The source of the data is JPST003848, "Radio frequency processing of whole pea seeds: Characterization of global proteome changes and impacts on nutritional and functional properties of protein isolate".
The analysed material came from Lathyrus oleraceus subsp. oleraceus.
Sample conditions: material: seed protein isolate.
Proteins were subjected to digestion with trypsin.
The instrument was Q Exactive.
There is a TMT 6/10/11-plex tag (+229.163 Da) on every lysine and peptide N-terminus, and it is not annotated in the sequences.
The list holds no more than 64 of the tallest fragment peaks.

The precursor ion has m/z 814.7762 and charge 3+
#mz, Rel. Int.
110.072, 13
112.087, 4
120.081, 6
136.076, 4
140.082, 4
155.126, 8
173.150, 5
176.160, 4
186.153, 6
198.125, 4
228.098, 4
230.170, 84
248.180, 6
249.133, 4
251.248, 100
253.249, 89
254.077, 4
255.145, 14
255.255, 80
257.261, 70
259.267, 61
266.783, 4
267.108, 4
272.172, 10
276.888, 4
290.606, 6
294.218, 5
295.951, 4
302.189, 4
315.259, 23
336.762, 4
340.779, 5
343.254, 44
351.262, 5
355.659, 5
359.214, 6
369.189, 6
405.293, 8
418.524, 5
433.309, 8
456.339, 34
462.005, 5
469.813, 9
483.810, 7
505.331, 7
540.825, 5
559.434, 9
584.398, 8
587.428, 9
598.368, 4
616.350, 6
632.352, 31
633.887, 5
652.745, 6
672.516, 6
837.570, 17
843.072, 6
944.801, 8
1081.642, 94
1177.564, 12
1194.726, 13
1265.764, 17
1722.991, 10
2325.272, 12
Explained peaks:
  1081.64 b5
  230.17 whole tag
  632.35 y5
  1265.76 b7
  837.57 b3
  255.15 y2-17
  1194.73 b6
  110.07 imm H
  1177.56 y11
  272.17 y2
  587.43 b1
  559.43 a1
  483.81 b4^2
  672.52 a2
  120.08 imm F
  369.19 y3-17
  294.22 b1^2
  112.09 imm R-17
Peptide candidates:
- KLHEDLAGSSQADVFNPR (prob. 90%)
Mods: only the fixed ones; Elemental formula: C101[13C]8H174N28[15N]2O33; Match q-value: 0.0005; Order not fixed by the main ion series: L2-H3, G8-D13, V14-N16, P17-R18